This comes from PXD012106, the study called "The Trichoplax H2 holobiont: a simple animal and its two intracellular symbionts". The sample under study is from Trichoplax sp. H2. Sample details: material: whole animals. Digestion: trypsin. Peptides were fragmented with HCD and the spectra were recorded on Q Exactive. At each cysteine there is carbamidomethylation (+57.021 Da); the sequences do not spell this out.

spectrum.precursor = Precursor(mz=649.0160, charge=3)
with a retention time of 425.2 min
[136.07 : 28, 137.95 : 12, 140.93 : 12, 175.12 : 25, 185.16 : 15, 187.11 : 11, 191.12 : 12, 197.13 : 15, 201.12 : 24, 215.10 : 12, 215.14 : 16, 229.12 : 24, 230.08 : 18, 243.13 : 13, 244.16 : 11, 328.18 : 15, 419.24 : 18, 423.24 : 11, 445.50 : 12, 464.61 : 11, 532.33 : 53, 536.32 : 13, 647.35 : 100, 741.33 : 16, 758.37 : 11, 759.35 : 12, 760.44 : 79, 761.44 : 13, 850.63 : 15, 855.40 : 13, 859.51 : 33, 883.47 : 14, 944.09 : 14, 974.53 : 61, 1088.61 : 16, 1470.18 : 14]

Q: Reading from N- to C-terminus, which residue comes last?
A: The residue is arginine (R).

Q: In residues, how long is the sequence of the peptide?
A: It has 17 residues.

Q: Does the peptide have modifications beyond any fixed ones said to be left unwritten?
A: No.

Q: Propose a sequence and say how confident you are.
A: {"EINDSVTVIDVLDLMIR": "99%"}

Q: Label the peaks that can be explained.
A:
ion	m/z
y1	175.12
internal SV	187.11
internal VT	201.12
internal DV	215.10
a2	215.14
internal ID	229.12
internal ND	230.08
b2	243.13
internal VID	328.18
y3	419.24
y4	532.33
y5	647.35
b7-H2O	741.33
b7	759.35
y6	760.44
y7	859.51
y8	974.53

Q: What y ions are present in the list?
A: y1, y3, y4, y5, y6, y7 and y8.

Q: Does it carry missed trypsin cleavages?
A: None.